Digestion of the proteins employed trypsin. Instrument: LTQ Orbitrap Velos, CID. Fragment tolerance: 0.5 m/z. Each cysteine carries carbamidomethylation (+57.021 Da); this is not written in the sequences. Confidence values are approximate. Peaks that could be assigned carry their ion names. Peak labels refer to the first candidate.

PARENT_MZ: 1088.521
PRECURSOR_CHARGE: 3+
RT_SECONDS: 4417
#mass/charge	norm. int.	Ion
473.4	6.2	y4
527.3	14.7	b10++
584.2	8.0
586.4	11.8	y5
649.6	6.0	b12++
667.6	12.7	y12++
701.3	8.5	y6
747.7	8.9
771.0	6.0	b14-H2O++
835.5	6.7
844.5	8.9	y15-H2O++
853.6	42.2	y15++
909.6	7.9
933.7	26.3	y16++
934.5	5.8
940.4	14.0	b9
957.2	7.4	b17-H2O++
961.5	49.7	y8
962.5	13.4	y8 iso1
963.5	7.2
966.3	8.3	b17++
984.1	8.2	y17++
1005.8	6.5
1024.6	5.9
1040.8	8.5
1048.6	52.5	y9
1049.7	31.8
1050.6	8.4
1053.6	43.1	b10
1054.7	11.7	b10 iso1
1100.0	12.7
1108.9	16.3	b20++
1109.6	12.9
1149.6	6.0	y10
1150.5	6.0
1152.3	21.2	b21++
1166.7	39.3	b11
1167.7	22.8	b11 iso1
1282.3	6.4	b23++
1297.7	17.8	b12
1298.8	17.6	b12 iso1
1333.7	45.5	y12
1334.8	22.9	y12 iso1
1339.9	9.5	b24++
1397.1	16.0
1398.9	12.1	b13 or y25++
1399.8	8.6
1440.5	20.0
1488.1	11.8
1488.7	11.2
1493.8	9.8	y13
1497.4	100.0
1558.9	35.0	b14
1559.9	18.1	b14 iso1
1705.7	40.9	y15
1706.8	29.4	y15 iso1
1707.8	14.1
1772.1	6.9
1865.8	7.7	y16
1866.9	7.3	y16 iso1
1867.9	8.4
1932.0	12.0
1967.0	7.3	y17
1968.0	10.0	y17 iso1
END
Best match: TLRPVSQSAIIMTCPDCPSTSPYDLSNPR
Est. probability: 0.99
Other possibilities: none found
Elemental formula: C137H223N39O47S3; Calculated mass: 3262.5421 Da; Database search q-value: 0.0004; Precursor neutral mass: 3262.541 Da; Cleavage: one end was not made by the enzyme; Residues whose order the peaks leave open: T1-A9, P15-D16, P18-S19, P22-Y23, S26-R29